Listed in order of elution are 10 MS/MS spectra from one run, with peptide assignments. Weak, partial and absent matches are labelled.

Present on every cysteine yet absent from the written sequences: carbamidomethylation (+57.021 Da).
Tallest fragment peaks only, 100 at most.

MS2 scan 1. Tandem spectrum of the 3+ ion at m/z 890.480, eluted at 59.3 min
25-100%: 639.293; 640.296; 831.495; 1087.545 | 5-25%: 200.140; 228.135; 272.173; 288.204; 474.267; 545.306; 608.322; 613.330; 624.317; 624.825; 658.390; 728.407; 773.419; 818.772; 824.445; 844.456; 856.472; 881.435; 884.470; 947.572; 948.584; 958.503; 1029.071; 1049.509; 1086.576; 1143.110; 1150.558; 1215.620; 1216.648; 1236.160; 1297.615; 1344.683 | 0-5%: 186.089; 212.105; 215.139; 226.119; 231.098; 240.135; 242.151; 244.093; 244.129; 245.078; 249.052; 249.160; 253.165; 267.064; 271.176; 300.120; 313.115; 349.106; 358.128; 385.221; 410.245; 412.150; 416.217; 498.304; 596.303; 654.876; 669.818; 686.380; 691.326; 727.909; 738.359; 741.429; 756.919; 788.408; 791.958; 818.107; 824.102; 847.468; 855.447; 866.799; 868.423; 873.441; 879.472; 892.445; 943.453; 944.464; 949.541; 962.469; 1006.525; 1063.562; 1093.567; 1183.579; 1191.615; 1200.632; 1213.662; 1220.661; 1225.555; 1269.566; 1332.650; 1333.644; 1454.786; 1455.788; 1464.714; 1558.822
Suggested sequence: AKANLDKNKQTLEKENADLAGELR, probability 99%
Chemical formula: C112H193N35O40; Theoretical neutral mass: 2668.4144 Da
Peak labels: 200.140 = b2 | 242.151 = int. LAG | 253.165 = b3-H2O | 271.176 = b3 | 288.204 = y2 | 385.221 = b4 | 474.267 = y4 | 498.304 = b5 | 545.306 = y5 | 596.303 = b6-NH3 | 608.322 = y11(2+) | 613.330 = b6 | 654.876 = b12-NH3(2+) | 658.390 = y6 | 727.909 = b13(2+) | 741.429 = b7 | 773.419 = y7 | 791.958 = b14(2+) | 824.102 = y22(3+) | 844.456 = y8 | 847.468 = b15-H2O(2+) | 856.472 = b15(2+) | 866.799 = y23(3+) | 884.470 = p-H2O(3+) | 958.503 = y9 | 1006.525 = b18(2+) | 1029.071 = y18(2+) | 1086.576 = y19(2+) | 1087.545 = y10 | 1143.110 = y20(2+) | 1191.615 = b22(2+) | 1215.620 = y11 | 1344.683 = y12 | 1454.786 = b13 | 1455.788 = b13+i | 1558.822 = y14

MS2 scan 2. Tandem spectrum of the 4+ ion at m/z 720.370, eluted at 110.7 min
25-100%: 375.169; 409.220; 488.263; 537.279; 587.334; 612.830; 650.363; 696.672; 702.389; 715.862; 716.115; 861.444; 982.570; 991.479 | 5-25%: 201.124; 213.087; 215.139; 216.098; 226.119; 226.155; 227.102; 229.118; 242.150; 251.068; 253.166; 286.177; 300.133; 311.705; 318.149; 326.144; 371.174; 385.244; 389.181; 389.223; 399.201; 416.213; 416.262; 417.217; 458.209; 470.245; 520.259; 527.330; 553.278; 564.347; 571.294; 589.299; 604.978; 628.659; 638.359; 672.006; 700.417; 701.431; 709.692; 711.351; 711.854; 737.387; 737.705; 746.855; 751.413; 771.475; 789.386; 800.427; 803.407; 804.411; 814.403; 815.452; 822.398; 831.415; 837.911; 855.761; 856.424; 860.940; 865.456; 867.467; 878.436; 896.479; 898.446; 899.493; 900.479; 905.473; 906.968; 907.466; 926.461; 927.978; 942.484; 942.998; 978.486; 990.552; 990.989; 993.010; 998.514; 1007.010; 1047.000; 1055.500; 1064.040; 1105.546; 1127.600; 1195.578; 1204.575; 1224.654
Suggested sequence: LREKLQEEMLQREEAENTLQSFR with an M+1 precursor, probability 90%
Chemical formula: C121H201N37O42S; Theoretical neutral mass: 2876.4451 Da
Peak labels: 253.166 = b2-NH3 | 311.705 = b5-H2O(2+) | 409.220 = y3 | 520.259 = y4-NH3 | 527.330 = b4 | 537.279 = y4 | 604.978 = b14(3+) | 628.659 = b15(3+) | 650.363 = y5 | 709.692 = b17(3+) | 715.862 = p-NH3(4+) | 716.115 = p-NH3(4+)+i | 751.413 = y6 | 860.940 = y14(2+) | 861.444 = y14(2+)+i | 865.456 = y7 | 898.446 = b14-NH3(2+) | 906.968 = b14(2+) | 907.466 = b14(2+)+i | 926.461 = y15(2+) | 942.484 = b15(2+) | 990.989 = y16(2+) | 1007.010 = b16(2+) | 1047.000 = y17-NH3(2+) | 1055.500 = y17(2+) | 1064.040 = b17(2+) | 1105.546 = b18-H2O(2+)

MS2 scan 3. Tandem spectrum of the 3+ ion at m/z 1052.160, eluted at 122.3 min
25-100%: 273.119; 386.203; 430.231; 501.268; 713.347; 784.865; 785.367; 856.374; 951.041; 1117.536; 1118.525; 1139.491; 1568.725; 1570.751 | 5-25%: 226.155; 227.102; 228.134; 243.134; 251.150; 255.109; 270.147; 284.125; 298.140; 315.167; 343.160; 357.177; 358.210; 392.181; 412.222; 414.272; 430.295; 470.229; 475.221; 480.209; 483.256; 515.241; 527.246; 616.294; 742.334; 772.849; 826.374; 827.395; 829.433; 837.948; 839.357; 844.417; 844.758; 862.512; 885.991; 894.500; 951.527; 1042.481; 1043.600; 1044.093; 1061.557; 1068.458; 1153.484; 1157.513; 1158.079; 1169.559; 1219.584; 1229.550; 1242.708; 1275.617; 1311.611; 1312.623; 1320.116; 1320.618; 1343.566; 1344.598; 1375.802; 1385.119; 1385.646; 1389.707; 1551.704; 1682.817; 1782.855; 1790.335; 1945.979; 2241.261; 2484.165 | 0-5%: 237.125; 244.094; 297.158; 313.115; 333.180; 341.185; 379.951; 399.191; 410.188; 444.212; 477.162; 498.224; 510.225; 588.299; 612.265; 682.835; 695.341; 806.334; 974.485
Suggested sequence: ASNLENSTYDLYTIPKDADSQNPDAPEGK with an M+1 precursor, probability 85% or ASNLEN(deam)STYDLYTIPKDADSQNPDAPEGK, probability 5%
Chemical formula: C134H205N35O53; Theoretical neutral mass: 3152.4422 Da
Peak labels for the leading candidate: 226.155 = int. PK | 227.102 = int. PE | 228.134 = int. NL | 243.134 = int. LE | 244.094 = int. EN | 255.109 = b3-H2O | 273.119 = b3 | 284.125 = int. PDA | 298.140 = int. APE | 315.167 = y3-H2O | 333.180 = y3 | 341.185 = int. PKD | 357.177 = y7(2+) | 358.210 = a4 | 386.203 = b4 | 392.181 = int. YDL | 412.222 = y4-H2O | 430.231 = y4 | 444.212 = int. SNLE | 483.256 = y5-H2O | 498.224 = b5-NH3 | 501.268 = y5 | 515.241 = b5 | 527.246 = int. PKDAD | 612.265 = b6-NH3 | 616.294 = y6 | 695.341 = y7-H2O | 713.347 = y7 | 784.865 = y15(2+) | 785.367 = y15(2+)+i | 827.395 = y8 | 1042.481 = y10 | 1139.491 = y11-H2O | 1157.513 = y11 | 1219.584 = y22(2+) | 1311.611 = y24-NH3(2+) | 1320.116 = y24(2+) | 1320.618 = y24(2+)+i | 1343.566 = y13 | 1551.704 = y15-NH3 | 1568.725 = y15 | 1682.817 = b15 | 1782.855 = y17

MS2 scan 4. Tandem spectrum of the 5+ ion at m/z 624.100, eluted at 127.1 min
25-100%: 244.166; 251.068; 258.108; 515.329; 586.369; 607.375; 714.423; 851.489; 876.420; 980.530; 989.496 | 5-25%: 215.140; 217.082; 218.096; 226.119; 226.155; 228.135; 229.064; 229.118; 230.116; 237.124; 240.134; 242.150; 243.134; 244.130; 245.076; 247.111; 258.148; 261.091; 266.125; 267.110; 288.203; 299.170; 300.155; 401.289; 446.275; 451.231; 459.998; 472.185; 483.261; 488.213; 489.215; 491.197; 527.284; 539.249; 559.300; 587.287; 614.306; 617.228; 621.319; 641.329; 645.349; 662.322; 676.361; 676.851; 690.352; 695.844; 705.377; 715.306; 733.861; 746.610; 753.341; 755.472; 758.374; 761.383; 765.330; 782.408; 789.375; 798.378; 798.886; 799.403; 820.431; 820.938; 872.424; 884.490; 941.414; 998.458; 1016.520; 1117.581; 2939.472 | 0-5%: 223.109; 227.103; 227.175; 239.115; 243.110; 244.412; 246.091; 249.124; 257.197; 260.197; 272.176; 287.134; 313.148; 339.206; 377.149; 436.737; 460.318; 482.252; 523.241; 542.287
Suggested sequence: NMKDAKDKLESEMEDAYHEHQANLLR with an M+1 precursor, probability 90%
Chemical formula: C130H207N39O46S2; Theoretical neutral mass: 3114.4499 Da
Peak labels: 218.096 = a2 | 229.064 = b2-NH3 | 230.116 = b6(3+) | 246.091 = b2 | 288.203 = y2 | 299.170 = int. ANL | 401.289 = y3 | 451.231 = y11(3+) | 472.185 = b4-NH3 | 482.252 = y8-NH3(2+) | 489.215 = b4 | 515.329 = y4 | 559.300 = y9(2+) | 586.369 = y5 | 714.423 = y6 | 733.861 = y12(2+) | 789.375 = y13-H2O(2+) | 798.378 = y13(2+) | 798.886 = y13(2+)+i | 851.489 = y7 | 876.420 = y22(3+) | 980.530 = y8 | 1117.581 = y9

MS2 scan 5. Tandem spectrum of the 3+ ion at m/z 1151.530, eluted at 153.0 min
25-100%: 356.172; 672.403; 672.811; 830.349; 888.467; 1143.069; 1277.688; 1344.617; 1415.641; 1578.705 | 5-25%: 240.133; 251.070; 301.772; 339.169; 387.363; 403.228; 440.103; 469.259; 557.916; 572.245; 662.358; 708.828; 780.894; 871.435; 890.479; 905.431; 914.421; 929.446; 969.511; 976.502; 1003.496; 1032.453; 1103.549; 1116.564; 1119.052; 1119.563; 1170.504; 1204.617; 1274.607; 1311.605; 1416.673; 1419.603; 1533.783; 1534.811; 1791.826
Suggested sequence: AHFIMDDPAGNSYLQNVYAPEDDPEMKVER with an M+1 precursor, probability 90%
Chemical formula: C150H223N39O51S2; Theoretical neutral mass: 3450.5497 Da
Peak labels: 356.172 = b3 | 403.228 = y3 | 469.259 = b4 | 662.358 = y5 | 672.811 = y11(2+) | 830.349 = b7 | 871.435 = y7-NH3 | 888.467 = y7 | 1003.496 = y8 | 1311.605 = y23(2+) | 1344.617 = y11 | 1415.641 = y12 | 1419.603 = b13 | 1578.705 = y13 | 1791.826 = y15

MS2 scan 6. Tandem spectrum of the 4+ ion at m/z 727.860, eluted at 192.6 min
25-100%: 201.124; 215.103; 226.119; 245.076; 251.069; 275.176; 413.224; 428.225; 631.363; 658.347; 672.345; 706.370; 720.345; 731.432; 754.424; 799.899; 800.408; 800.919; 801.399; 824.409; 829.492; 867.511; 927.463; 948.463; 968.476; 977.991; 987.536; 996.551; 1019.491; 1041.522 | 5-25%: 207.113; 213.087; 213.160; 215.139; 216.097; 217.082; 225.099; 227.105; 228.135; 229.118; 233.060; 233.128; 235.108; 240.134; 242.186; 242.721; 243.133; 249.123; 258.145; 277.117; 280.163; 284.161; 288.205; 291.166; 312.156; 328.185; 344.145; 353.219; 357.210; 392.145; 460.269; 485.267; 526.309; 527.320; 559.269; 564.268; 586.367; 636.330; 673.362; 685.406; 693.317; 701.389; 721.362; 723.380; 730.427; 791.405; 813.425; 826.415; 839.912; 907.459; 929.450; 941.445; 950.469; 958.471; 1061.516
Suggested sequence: VDEFVTHNLSFDEINKAFELMHSGK with an M+1 precursor, probability 85%
Chemical formula: C130H195N33O41S; Theoretical neutral mass: 2906.3909 Da
Peak labels: 215.103 = b2 | 291.166 = y3 | 344.145 = b3 | 428.225 = y4 | 559.269 = y5 | 672.345 = y6 | 801.399 = y7 | 948.463 = y8 | 1019.491 = y9

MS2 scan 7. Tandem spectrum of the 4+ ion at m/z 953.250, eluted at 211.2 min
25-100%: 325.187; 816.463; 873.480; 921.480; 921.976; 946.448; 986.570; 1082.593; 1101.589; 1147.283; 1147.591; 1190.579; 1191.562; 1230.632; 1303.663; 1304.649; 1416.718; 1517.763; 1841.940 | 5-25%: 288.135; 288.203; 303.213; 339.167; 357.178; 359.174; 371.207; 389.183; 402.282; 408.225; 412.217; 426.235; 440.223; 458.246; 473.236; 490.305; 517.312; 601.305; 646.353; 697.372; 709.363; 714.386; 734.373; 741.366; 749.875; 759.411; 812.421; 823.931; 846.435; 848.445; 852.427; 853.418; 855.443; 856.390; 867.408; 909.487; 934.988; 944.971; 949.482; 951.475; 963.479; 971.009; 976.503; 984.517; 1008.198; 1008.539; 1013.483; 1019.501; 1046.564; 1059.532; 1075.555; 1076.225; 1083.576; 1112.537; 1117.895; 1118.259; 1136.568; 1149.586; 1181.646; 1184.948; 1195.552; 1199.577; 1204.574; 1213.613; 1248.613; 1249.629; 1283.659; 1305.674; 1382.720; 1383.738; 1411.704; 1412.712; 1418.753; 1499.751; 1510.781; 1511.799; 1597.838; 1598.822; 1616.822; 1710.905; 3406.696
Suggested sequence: WALSQSNPSALRETVVEVPQVTWEDIGGLEDVKR with an M+1 precursor, probability 90%
Chemical formula: C168H266N46O55; Theoretical neutral mass: 3807.9432 Da
Peak labels: 288.135 = int. TW | 303.213 = y2 | 325.187 = int. VPQ | 357.178 = int. GGLE | 371.207 = b3 | 402.282 = y3 | 426.235 = int. PQVT | 440.223 = b4-H2O | 458.246 = b4 | 517.312 = y4 | 646.353 = y5 | 812.421 = b15-NH3(2+) | 816.463 = y7 | 867.408 = b8-NH3 | 873.480 = y8 | 921.480 = y16(2+) | 921.976 = y16(2+)+i | 934.988 = b17(2+) | 971.009 = y17(2+) | 984.517 = b18(2+) | 986.570 = y9 | 1008.198 = y27(3+) | 1008.539 = y27(3+)+i | 1083.576 = y10-H2O | 1101.589 = y10 | 1117.895 = y30(3+) | 1213.613 = y11-NH3 | 1230.632 = y11 | 1249.629 = y22(2+) | 1416.718 = y12 | 1499.751 = y13-H2O | 1511.799 = y27(2+) | 1517.763 = y13 | 1598.822 = y14-H2O | 1616.822 = y14 | 1710.905 = y31-H2O(2+) | 1841.940 = y16

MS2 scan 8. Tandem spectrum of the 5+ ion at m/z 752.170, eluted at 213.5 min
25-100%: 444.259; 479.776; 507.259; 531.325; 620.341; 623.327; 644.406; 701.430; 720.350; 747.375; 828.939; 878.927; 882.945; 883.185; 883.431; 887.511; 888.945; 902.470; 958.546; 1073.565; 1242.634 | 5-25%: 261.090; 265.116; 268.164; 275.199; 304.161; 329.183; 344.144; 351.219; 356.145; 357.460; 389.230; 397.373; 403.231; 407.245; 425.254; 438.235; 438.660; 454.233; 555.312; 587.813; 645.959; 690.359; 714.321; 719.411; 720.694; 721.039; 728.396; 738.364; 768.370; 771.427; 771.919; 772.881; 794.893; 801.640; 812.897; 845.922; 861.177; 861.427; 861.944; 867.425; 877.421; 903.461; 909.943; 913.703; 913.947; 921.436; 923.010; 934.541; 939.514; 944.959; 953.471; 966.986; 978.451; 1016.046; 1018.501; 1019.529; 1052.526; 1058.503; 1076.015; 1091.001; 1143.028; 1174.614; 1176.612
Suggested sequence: NLSQILSDREEIAHN(deam)MQSTLDDATDAWGIKVER, probability 50% or N(deam)LSQILSDREEIAHNMQSTLDDATDAWGIKVER, probability 40% or NLSQ(deam)ILSDREEIAHNMQSTLDDATDAWGIKVER, probability 5%
Peak labels for the leading candidate: 304.161 = y2 | 329.183 = int. LSQ | 344.144 = int. LDD | 351.219 = y6(2+) | 403.231 = y3 | 444.259 = y7(2+) | 454.233 = y12(3+) | 479.776 = y8(2+) | 531.325 = y4 | 587.813 = y10(2+) | 623.327 = y11(2+) | 644.406 = y5 | 701.430 = y6 | 738.364 = y13(2+) | 794.893 = y14(2+) | 861.427 = b15(2+) | 887.511 = y7 | 888.945 = y16(2+) | 958.546 = y8 | 1018.501 = y18(2+) | 1073.565 = y9 | 1076.015 = y19(2+) | 1174.614 = y10

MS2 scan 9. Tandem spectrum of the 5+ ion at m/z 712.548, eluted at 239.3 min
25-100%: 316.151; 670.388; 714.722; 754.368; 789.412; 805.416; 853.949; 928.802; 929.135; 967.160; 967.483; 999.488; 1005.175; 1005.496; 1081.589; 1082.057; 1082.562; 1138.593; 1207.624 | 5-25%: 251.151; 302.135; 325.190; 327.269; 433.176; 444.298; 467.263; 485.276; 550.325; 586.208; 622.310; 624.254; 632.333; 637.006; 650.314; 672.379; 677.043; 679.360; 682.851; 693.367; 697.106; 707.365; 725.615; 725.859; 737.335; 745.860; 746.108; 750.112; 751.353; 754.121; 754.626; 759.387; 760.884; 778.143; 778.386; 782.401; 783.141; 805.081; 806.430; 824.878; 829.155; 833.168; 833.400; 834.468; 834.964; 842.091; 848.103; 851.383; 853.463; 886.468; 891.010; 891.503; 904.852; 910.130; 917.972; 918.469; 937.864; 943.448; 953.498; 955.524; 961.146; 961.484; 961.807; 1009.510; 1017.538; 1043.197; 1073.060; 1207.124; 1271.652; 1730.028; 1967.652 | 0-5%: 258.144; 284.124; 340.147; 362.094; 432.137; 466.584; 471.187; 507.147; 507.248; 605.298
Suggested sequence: MVSDINN(deam)GWQHLEQAEKGYEEWLLNEIRR, probability 70% or MVSDINNGWQ(deam)HLEQAEKGYEEWLLNEIRR, probability 15% or MVSDIN(deam)NGWQHLEQAEKGYEEWLLNEIRR, probability 15%
Peak labels for the leading candidate: 284.124 = int. VSD-H2O | 302.135 = int. VSD | 316.151 = int. SDI | 433.176 = b4 | 444.298 = y3 | 550.325 = y8(2+) | 679.360 = y10(2+) | 759.387 = y18(3+) | 760.884 = y11(2+) | 789.412 = y12(2+) | 805.081 = y19(3+) | 805.416 = y19(3+)+i | 853.463 = y13(2+) | 917.972 = y14(2+) | 918.469 = y14(2+)+i | 928.802 = y22(3+) | 929.135 = y22(3+)+i | 953.498 = y15(2+) | 967.160 = y23(3+) | 1005.175 = y24(3+) | 1017.538 = y16(2+) | 1073.060 = y17-H2O(2+) | 1082.057 = y17(2+) | 1082.562 = y17(2+)+i | 1138.593 = y18(2+) | 1207.124 = y19(2+) | 1207.624 = y19(2+)+i

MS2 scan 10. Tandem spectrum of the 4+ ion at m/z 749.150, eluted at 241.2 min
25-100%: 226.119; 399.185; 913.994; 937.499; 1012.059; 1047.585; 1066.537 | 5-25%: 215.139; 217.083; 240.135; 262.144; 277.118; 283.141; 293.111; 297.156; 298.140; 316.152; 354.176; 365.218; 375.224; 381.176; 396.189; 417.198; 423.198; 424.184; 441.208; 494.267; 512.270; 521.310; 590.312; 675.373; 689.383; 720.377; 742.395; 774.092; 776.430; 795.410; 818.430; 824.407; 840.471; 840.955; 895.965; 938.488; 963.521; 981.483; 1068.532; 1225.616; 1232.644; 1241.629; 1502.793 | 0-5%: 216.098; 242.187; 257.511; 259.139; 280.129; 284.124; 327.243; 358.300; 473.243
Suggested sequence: DTVTISGPQAPVFEFVEQLRKEGVFAK with an M+1 precursor, probability 55% or DTVTISGPQ(deam)APVFEFVEQLRKEGVFAK, probability 35%
Peak labels for the leading candidate: 215.139 = int. TI | 217.083 = b2 | 226.119 = int. PQ | 277.118 = int. FE | 283.141 = int. GPQ | 297.156 = int. PQA | 298.140 = b3-H2O | 316.152 = b3 | 354.176 = int. GPQA | 365.218 = y3 | 399.185 = b4-H2O | 417.198 = b4 | 473.243 = int. PVFE | 512.270 = b5-H2O | 521.310 = y5 | 840.471 = y14(2+) | 913.994 = y15(2+) | 963.521 = y16(2+) | 1012.059 = y17(2+) | 1047.585 = y18(2+)

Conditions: This one is from Homo sapiens. Sample details: material: colon mucosa biopsy (sigmoid); clinical group: ulcerative colitis (non-inflamed tissue); method: nanoLC C18, Q Exactive Plus, positive DDA, label-free. Digestion enzyme: trypsin. How were the ions fragmented? By HCD.